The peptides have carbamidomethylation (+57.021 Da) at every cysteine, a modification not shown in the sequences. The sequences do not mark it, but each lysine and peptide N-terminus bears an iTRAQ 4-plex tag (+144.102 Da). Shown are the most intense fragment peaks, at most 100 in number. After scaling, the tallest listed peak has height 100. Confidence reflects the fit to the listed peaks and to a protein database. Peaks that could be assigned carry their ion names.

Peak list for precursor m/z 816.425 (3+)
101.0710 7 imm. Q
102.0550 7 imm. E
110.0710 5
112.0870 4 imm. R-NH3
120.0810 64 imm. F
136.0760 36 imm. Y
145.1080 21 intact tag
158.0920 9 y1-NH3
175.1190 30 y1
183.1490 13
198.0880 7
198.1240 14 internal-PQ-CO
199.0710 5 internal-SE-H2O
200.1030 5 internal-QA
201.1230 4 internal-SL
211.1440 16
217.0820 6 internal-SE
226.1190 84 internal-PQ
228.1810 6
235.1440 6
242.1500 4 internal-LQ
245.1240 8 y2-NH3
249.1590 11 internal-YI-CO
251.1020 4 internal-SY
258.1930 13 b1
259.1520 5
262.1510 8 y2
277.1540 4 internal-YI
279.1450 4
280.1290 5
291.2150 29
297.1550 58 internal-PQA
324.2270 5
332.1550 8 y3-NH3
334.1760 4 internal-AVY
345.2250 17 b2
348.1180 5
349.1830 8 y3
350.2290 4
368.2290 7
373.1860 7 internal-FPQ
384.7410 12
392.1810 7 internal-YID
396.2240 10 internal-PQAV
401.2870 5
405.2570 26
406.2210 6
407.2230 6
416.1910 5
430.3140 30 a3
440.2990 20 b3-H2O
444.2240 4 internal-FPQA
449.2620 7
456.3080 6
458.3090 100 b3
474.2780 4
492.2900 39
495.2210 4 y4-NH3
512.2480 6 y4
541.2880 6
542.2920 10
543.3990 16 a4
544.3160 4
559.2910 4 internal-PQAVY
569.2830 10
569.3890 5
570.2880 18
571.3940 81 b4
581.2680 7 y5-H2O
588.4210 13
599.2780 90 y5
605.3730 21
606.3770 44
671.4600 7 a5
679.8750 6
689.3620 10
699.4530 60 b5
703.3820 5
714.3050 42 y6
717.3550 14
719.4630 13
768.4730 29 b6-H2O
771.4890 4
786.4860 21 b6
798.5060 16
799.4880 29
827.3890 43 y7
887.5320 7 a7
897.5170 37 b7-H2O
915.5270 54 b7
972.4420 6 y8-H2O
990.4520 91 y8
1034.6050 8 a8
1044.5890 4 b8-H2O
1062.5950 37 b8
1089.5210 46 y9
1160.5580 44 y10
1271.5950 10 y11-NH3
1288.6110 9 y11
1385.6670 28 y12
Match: ISLLQSEFPQAVYIDSYSSR, very strong
Modified residues: only the fixed ones
Molecular formula: C108[13C]3H171N26[15N]O35
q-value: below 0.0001
From protein: NADH dehydrogenase [ubiquinone] 1 alpha subcomplex assembly factor 3 (Ndufaf3, Q9JKL4)
Protein's organism: Mus musculus
Neutral mass: 2446.253 Da
Residues the ladder does not order: none

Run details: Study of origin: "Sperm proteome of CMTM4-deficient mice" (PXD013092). Origin (species): Mus musculus. Experimental condition: material: sperm; itraq mix: Cmtm4 knockout and wild type. The sample was digested using trypsin. Spectra from Q Exactive.